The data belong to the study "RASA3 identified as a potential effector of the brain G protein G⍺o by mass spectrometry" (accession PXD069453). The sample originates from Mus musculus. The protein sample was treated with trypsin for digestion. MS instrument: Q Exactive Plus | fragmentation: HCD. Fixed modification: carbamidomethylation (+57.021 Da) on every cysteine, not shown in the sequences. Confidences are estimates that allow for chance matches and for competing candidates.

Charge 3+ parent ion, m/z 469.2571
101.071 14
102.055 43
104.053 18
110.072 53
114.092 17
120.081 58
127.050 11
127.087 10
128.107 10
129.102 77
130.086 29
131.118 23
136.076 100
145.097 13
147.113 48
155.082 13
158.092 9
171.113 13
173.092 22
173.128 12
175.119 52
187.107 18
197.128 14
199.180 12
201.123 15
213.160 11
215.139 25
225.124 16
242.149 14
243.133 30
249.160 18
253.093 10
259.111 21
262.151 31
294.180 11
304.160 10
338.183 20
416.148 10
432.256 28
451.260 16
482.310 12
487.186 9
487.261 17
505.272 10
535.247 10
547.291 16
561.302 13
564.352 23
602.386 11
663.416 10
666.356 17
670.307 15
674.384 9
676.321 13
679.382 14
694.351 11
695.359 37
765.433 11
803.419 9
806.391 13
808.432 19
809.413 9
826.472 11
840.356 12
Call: KQGHEYVILYR (very high)
Mods: none
Error: -1.4 ppm
Share of listed intensity explained: 31%
Bond coverage: 6 of 10
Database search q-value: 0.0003
Measured neutral mass: 1404.749 Da
Residues the ladder does not order: K1-E5
Explained peaks:
101.071 14 Q immonium
102.055 43 E immonium
104.053 18 n/a
110.072 53 H immonium
114.092 17 n/a
120.081 58 b2-H2O²⁺
127.050 11 n/a
127.087 10 n/a
128.107 10 n/a
129.102 77 n/a
130.086 29 n/a
131.118 23 n/a
136.076 100 Y immonium
145.097 13 n/a
147.113 48 n/a
155.082 13 n/a
158.092 9 y1-NH3
171.113 13 n/a
173.092 22 n/a
173.128 12 n/a
175.119 52 y1
187.107 18 n/a
197.128 14 n/a
199.180 12 n/a
201.123 15 n/a
213.160 11 n/a
215.139 25 n/a
225.124 16 n/a
242.149 14 n/a
243.133 30 n/a
249.160 18 n/a
253.093 10 n/a
259.111 21 n/a
262.151 31 n/a
294.180 11 n/a
304.160 10 n/a
338.183 20 y2
416.148 10 n/a
432.256 28 n/a
451.260 16 y3
482.310 12 n/a
487.186 9 n/a
487.261 17 n/a
505.272 10 n/a
535.247 10 n/a
547.291 16 n/a
561.302 13 n/a
564.352 23 y4
602.386 11 n/a
663.416 10 y5
666.356 17 n/a
670.307 15 n/a
674.384 9 n/a
676.321 13 n/a
679.382 14 n/a
694.351 11 n/a
695.359 37 n/a
765.433 11 n/a
803.419 9 n/a
806.391 13 n/a
808.432 19 n/a
809.413 9 n/a
826.472 11 y6
840.356 12 n/a